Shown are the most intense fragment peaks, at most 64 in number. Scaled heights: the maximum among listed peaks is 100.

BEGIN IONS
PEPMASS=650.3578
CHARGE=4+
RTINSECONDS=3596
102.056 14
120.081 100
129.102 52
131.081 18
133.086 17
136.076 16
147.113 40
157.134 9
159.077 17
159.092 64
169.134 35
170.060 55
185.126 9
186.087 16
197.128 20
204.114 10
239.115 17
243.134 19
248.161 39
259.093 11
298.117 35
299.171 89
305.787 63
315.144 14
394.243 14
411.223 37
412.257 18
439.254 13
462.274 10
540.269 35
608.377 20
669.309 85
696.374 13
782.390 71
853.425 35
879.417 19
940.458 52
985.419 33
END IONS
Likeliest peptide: QGLLPVLESFKVSFLSALEEYTK [almost certain, 99%]
Formula: C122H192N26O36
Calculated mass: 2597.3993 Da
Bonds covered: 12 of 22
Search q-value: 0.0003
Protein match: Apolipoprotein A-I (APOA1, P02647)
Location: 240-262
Measured neutral mass: 2597.402 Da
Residues whose order the peaks leave open: Q1-G2, P5-V6, L7-L15
Labelled peaks:
147.113 → y(1)
248.161 → y(2)
411.223 → y(3)
540.269 → y(4)
669.309 → y(5)
782.390 → y(6)
853.425 → y(7)
940.458 → y(8)
186.087 → b(2)
299.171 → b(3)
412.257 → b(4)
608.377 → b(6)
129.102 → y(1)-H2O
394.243 → b(4)-H2O
131.081 → SA-CO internal
157.134 → AL-CO internal
159.077 → SA internal
169.134 → PV-CO internal
185.126 → AL internal
197.128 → PV internal
243.134 → LE internal
259.093 → EE internal
439.254 → PVLE internal
462.274 → SFKV internal
102.056 → E immonium
120.081 → F immonium
136.076 → Y immonium

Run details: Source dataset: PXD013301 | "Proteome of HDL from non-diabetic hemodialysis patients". The sample was taken from Homo sapiens. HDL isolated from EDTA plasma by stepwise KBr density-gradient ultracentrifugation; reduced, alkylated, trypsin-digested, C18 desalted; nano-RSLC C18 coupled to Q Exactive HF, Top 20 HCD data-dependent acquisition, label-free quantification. Recorded for this sample: material: HDL from plasma; clinical group: hemodialysis, non-diabetic. Proteolysis: trypsin.